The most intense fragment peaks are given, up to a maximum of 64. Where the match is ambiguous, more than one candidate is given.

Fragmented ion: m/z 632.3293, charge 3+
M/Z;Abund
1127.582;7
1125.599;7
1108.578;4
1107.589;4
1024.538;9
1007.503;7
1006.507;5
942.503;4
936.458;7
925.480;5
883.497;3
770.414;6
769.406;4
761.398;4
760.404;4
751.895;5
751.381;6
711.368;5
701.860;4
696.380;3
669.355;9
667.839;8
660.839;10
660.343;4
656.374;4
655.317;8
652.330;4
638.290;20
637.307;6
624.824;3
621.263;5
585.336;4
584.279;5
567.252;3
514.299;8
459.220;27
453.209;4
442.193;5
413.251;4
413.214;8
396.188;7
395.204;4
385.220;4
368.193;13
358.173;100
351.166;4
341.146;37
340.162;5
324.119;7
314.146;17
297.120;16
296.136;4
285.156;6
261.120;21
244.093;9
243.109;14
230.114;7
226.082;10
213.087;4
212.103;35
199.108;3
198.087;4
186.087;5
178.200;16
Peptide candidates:
1. QNAVGNALNAAKNAVTPNQ	99%
Mods: none
Formula: C78H131N27O28
Explained intensity: 75%
Backbone bonds with an ion: 11 of 18
From protein: Uncharacterized protein (LOC112290713, A9S6V7)
Protein's organism: Physcomitrium patens
Order not shown by the fragments: Q1-N2, G5-N6, N9-A10, A11-A14, N18-Q19
Peak assignments:
  186.087 internal-NA
  199.108 internal-TP
  212.103 internal-PN
  226.082 b2-NH3
  243.109 b2
  244.093 y2-NH3
  261.120 y2
  285.156 internal-NAV
  296.136 b3-H2O
  297.120 b3-NH3
  314.146 b3
  340.162 y3-H2O
  341.146 y3-NH3
  358.173 y3
  385.220 a4
  395.204 b4-H2O
  396.188 b4-NH3
  413.214 b4
  413.251 internal-KNAV
  442.193 y4-NH3
  453.209 b5-NH3
  459.220 y4
  567.252 b6-NH3
  584.279 b6
  624.824 b13-H2O++
  637.307 b7-H2O
  638.290 b7-NH3
  655.317 b7
  660.343 b14-H2O++
  660.839 b14-NH3++
  669.355 b14++
  751.381 b8-NH3
  760.404 b16-H2O++
  769.406 b16++
  925.480 y9-NH3
  936.458 b10-NH3
  942.503 y9
  1006.507 b11-H2O
  1127.582 y11

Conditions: The sample was sourced from Physcomitrium patens. Sample conditions: material: gametophore; extract: endogenous peptides. Undigested sample; no protease applied. Acquisition: HCD on Q Exactive HF.